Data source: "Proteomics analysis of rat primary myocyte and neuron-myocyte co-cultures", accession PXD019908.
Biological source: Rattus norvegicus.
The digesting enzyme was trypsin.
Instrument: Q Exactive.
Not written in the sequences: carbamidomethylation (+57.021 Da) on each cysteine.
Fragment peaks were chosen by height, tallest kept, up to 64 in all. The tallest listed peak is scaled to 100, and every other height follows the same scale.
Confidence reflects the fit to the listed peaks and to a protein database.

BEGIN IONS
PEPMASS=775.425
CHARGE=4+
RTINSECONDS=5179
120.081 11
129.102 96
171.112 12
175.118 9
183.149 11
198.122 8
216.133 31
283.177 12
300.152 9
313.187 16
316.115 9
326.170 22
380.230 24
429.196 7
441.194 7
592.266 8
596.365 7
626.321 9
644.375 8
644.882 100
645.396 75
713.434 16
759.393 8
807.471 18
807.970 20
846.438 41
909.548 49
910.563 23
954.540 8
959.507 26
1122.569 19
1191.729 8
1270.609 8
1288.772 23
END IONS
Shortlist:
* SKPSKPSEPTFALDPIDPPGKPVPLNITR [strong, 90%]
Mods: none
Elemental formula: C141H228N36O42
Monoisotopic mass: 3097.6812 Da
Backbone bonds with an ion: 8 of 28
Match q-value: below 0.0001
Protein: Titin (Ttn, A0A8I5ZUN3)
Organism: Rattus norvegicus
Order not shown by the fragments: S1-K2, S4-D14, P15-D17, P19-K21, P22-V23, P24-T28
Peaks accounted for:
mz,ion
120.081,imm(F)
175.118,y1
198.122,b2-H2O
216.133,b2
283.177,PGK internal
300.152,ALD internal
313.187,b3
326.170,LDP internal
380.230,PPGK internal
441.194,DPID internal
596.365,y11(2+)
644.882,y12(2+)
713.434,y6
807.471,y15(2+)
807.970,y15(2+) isotope
909.548,y8
1191.729,y11
1288.772,y12